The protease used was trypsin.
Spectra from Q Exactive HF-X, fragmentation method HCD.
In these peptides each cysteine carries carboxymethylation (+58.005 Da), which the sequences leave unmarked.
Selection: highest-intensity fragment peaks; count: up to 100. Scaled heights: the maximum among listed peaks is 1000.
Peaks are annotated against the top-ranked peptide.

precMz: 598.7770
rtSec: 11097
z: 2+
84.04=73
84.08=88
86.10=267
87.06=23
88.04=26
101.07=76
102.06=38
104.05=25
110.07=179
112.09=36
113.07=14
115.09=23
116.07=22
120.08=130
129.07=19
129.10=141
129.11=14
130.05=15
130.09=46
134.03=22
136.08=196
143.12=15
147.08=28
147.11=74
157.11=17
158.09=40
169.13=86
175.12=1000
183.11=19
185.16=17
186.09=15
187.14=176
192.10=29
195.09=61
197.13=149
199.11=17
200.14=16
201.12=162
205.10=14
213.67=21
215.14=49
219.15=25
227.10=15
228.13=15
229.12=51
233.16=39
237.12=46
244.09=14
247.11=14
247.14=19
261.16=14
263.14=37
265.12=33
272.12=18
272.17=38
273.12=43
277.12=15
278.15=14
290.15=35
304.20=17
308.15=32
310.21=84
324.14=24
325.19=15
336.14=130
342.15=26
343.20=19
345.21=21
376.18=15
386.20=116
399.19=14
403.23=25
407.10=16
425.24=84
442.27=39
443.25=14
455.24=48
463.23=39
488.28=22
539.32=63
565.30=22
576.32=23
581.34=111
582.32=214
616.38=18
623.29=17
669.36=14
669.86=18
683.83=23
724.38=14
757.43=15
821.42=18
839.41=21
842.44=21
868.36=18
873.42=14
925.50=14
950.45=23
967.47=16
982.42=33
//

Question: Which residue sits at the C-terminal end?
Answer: K, lysine.

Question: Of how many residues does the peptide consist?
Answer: 10 amino acid residues.

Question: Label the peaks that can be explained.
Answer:
- y1 +K, 147.11
- y2 +M, 278.15
- y4 +GQ, 463.23
- y5 +I, 576.32
- y7 +CM, 868.36
- y8 +N, 982.42
- b2 +TL, 215.14
- y1-H2O, 129.10
- y1-NH3, 130.09
- b2-H2O, 197.13
- a2, 187.14
- immonium Q-NH3, 84.04
- immonium K-NH3, 84.08
- immonium L/I, 86.10
- immonium N, 87.06
- immonium Q, 101.07
- immonium M, 104.05

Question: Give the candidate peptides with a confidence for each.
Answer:
1. TLNCMIGQMK: almost certain

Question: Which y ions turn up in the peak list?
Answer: y1, y2, y4, y5, y7 and y8.

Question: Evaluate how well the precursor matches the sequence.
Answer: Error -0.4 ppm vs. calculated m/z 598.7772.

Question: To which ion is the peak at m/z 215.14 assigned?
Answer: At m/z 215.14: b2, corresponding to the first 2 residues (TL), charge 1+.